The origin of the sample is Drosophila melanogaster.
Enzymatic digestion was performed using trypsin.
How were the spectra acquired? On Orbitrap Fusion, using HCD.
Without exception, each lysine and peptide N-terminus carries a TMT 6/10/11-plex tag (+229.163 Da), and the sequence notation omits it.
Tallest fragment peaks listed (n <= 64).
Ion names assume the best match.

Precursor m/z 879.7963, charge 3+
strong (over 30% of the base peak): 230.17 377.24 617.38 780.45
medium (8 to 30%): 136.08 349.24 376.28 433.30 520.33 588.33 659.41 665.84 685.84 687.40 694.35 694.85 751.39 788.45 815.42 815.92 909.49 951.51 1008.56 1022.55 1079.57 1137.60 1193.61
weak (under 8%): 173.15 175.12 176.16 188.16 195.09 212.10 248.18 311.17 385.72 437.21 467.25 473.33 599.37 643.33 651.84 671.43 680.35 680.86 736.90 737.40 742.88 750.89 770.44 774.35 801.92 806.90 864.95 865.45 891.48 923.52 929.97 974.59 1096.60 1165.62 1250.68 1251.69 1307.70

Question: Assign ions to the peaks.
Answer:
ion	m/z
y1 +K	376.28
y2 +G	433.30
y3 +S	520.33
y4 +P	617.38
y5 +Y	780.45
y6 +E	909.49
y7 +V	1008.56
y8 +E	1137.60
y9 +L	1250.68
y10 +G	1307.70
b1 +F	377.24
b3 +PN	588.33
b4 +V	687.40
b5 +T	788.45
b6 +Y	951.51
b7 +A	1022.55
b8 +G	1079.57
b9 +N	1193.61
b10 2+ +H	665.84
b11 2+ +G	694.35
b12 2+ +L	750.89
b13 2+ +E	815.42
b14 2+ +V	864.95
y4-H2O	599.37
y6-H2O	891.48
b5-H2O	770.44
b11-NH3 2+	685.84
b13-NH3 2+	806.90
a1	349.24
a4	659.41
a6	923.52
a9	1165.62
internal-HG	195.09
internal-PN	212.10
internal-PNV	311.17
internal-HGLE	437.21
Imm-Y	136.08
intact tag	230.17
b11 2+ 13C	694.85
b12 2+ 13C	751.39
b13 2+ 13C	815.92
b14 2+ 13C	865.45
y9 13C	1251.69

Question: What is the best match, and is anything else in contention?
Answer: FPNVTYAGNHGLEVEYPSGK [99%]

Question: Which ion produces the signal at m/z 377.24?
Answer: You are looking at b1 at m/z 377.24, which corresponds to the first residue (F), charge 1+.

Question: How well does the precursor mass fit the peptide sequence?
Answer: The calculated m/z comes out at 879.7953, for an error of +1.1 ppm.

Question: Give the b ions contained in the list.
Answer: b1, b3, b4, b5, b6, b7, b8, b9, b10, b11, b12, b13 and b14.